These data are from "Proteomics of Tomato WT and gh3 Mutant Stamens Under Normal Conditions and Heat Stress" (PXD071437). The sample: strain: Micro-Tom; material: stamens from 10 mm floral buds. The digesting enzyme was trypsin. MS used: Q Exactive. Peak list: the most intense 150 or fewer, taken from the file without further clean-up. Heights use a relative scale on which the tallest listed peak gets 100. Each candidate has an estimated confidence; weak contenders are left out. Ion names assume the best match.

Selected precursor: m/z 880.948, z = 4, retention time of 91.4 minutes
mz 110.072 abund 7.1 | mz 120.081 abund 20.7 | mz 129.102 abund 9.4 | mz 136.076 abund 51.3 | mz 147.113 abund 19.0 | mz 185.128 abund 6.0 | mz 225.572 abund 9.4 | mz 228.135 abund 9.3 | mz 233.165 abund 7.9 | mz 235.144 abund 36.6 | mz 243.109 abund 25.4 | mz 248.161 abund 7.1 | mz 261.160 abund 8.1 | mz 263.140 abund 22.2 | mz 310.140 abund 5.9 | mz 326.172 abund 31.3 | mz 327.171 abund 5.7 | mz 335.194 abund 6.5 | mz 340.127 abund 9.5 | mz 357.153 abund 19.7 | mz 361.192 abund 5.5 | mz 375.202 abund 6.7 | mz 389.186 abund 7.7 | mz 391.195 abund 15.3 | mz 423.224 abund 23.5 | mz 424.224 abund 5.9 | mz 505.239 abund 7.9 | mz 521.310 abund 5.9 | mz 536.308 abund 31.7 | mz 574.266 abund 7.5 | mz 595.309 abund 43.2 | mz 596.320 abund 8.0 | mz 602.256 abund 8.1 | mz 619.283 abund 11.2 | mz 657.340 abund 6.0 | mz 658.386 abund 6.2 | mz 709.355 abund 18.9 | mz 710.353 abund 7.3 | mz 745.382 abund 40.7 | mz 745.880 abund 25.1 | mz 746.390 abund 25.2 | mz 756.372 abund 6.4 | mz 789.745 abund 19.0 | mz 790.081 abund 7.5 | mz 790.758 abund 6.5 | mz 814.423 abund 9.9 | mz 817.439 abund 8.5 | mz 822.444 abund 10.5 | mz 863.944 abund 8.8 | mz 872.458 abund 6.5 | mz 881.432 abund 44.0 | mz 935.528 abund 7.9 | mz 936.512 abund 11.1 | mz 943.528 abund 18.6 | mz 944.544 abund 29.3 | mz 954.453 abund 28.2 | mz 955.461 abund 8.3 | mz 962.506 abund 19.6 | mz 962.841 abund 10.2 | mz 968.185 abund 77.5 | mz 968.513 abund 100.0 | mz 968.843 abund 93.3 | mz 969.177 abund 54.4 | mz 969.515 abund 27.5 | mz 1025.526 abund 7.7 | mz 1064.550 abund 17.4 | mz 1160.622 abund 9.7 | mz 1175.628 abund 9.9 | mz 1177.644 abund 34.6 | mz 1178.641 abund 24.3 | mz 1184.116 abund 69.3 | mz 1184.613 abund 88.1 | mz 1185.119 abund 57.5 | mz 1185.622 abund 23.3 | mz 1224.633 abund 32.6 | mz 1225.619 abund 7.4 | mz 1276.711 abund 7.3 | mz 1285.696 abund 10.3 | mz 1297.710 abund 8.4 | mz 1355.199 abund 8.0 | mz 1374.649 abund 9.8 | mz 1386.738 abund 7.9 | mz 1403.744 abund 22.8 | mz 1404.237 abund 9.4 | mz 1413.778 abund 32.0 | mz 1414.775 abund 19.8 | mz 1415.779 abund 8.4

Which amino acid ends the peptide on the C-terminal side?
It is lysine (K).

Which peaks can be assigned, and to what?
{"968.51": "y25+++ iso1", "968.84": "y25+++ iso2", "1184.61": "y20++ iso1", "968.19": "y25+++", "1184.12": "y20++", "1185.12": "y20++ iso2", "969.18": "y25+++ iso3", "136.08": "imm. Y", "595.31": "y5", "235.14": "a2", "1177.64": "y10", "1413.78": "y12", "536.31": "internal PPDLI", "326.17": "internal PDL", "243.11": "internal QN", "1178.64": "y10 iso1", "423.22": "internal PPDL", "1185.62": "y20++ iso3", "263.14": "b2", "1414.78": "y12 iso1", "357.15": "internal QNN", "147.11": "y1", "789.75": "y20+++", "709.36": "y6", "1064.55": "y9", "391.20": "b3", "619.28": "b5", "822.44": "y7", "1160.62": "y10-NH3", "129.10": "y1-H2O", "228.14": "internal VQ", "1415.78": "y12 iso2", "602.26": "b5-NH3", "935.53": "y8", "505.24": "b4", "790.08": "y20+++ iso1", "710.35": "y6 iso1", "1276.71": "y11", "110.07": "imm. H", "248.16": "y2", "335.19": "y3", "424.22": "internal PPDL iso1", "310.14": "internal PPD"}

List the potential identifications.
YVQNNPPDLIPEEDRNVNHVLEILNPYSTK
Match probability: 99%

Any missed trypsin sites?
Yes, 1: after R15.

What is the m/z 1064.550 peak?
For m/z 1064.550, the assignment is y9: the last 9 residues (EILNPYSTK), charge 1+.

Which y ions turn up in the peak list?
y1, y2, y3, y5, y6, y7, y8, y9, y10, y11, y12, y20 and y25.